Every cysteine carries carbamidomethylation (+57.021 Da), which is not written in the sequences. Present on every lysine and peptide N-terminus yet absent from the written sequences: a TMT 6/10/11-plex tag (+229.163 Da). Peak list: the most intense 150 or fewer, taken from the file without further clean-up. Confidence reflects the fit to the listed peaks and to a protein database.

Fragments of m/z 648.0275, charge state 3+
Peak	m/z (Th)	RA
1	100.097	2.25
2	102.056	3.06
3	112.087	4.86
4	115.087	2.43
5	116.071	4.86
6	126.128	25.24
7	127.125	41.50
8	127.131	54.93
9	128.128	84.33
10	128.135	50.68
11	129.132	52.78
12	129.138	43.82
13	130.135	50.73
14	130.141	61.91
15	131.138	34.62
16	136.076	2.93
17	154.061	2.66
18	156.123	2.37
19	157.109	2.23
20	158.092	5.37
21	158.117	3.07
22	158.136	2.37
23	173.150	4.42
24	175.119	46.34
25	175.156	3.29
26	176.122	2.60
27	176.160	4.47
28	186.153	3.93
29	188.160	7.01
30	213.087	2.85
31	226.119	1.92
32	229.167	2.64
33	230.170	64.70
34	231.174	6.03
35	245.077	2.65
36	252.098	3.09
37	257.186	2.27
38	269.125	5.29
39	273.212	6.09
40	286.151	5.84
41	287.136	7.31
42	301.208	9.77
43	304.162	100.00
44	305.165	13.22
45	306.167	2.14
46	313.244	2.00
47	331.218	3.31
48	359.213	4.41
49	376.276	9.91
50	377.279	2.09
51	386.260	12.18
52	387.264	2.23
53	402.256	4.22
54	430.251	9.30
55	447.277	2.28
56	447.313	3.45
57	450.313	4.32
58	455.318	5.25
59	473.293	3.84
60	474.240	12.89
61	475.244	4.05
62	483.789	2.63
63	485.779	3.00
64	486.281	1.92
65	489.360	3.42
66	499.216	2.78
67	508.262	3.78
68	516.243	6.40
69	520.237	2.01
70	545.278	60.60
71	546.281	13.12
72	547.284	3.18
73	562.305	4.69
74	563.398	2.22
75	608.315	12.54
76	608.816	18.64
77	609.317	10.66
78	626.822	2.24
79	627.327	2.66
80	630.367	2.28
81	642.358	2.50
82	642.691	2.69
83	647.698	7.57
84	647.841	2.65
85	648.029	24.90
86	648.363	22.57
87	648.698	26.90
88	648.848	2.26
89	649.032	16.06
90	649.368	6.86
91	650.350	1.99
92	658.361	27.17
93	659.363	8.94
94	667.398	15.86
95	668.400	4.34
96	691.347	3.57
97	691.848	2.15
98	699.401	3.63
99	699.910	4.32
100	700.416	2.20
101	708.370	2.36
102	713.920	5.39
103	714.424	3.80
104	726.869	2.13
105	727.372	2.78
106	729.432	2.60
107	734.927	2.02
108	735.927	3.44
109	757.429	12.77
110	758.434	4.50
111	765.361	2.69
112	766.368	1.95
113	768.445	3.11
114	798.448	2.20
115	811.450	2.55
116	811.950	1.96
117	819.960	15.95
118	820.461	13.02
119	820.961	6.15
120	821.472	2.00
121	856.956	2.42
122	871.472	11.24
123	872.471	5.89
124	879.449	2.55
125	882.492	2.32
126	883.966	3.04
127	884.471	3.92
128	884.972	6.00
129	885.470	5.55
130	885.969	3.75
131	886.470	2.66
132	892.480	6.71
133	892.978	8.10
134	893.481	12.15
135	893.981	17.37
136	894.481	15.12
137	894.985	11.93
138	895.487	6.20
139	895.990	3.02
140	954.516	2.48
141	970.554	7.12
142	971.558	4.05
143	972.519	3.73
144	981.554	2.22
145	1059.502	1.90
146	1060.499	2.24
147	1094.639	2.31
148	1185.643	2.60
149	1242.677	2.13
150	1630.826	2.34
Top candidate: AEDIVNTPKPDER, 0.99
PTMs: only the fixed ones
Molecular formula: C78[13C]8H142N20[15N]2O28
Monoisotopic mass: 1941.0573 Da
Intensity explained: 75%
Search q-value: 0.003
Protein's organism: Mus musculus
Precursor neutral mass: 1941.061 Da
Residues whose order the peaks leave open: P8-K9, P10-D11
Assignments: y2 = 304.162 | tag reporter = 128.128 | whole tag = 230.170 | tag reporter = 130.141 | b3 = 545.278 | tag reporter = 127.131 | tag reporter = 129.132 | tag reporter = 130.135 | tag reporter = 128.135 | y1 = 175.119 | tag reporter = 129.138 | tag reporter = 127.125 | tag reporter = 131.138 | b4 = 658.361 | p^3 M+2 = 648.698 | tag reporter = 126.128 | p^3 = 648.029 | p^3 M+1 = 648.363 | p^3 M+3 = 649.032 | b11^2 = 819.960 | internal-PKPD = 667.398 | y2 M+1 = 305.165 | b3 M+1 = 546.281 | b11^2 M+1 = 820.461 | b5 = 757.429 | b6 = 871.472 | b1 = 301.208 | b2 = 430.251 | b4 M+1 = 659.363 | y2-17 = 287.136 | y6 = 970.554 | y4 = 516.243 | b11^2 M+2 = 820.961 | a1 = 273.212 | whole tag M+1 = 231.174 | b6 M+1 = 872.471 | y2-18 = 286.151 | b9^2 = 713.920 | y1-17 = 158.092 | internal-PK = 455.318 | imm(R-17) = 112.087 | b5 M+1 = 758.434 | internal-PKPD M+1 = 668.400 | a2 = 402.256 | y6 M+1 = 971.558 | b9^2 M+1 = 714.424 | b7 = 972.519 | y10^2 = 699.401 | b3 M+2 = 547.284 | imm(E) = 102.056 | y6^2 = 485.779 | internal-PD = 213.087 | y4-17 = 499.216 | p-17^3 M+1 = 642.691 | internal-ED = 245.077 | y8 = 1185.643 | y1 M+1 = 176.122 | a5 = 729.432 | b11-17^2 = 811.450 | p-17^3 = 642.358 | b7-18 = 954.516 | a4 = 630.367 | y1-18 = 157.109 | y2 M+2 = 306.167 | b11-17^2 M+1 = 811.950 | y6^2 M+1 = 486.281

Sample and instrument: Origin (species): Mus musculus. The sample: strain: C57BL/6 background; material: tibialis anterior muscle; health: mixed: healthy and Duchenne muscular dystrophy models; time: 16 weeks of age; multiplexed genotypes: wild type, mdx, mdx52 (3 mice each); fraction: IEF fraction 34. Proteins were subjected to digestion with trypsin. Spectra were recorded on Q Exactive using HCD fragmentation.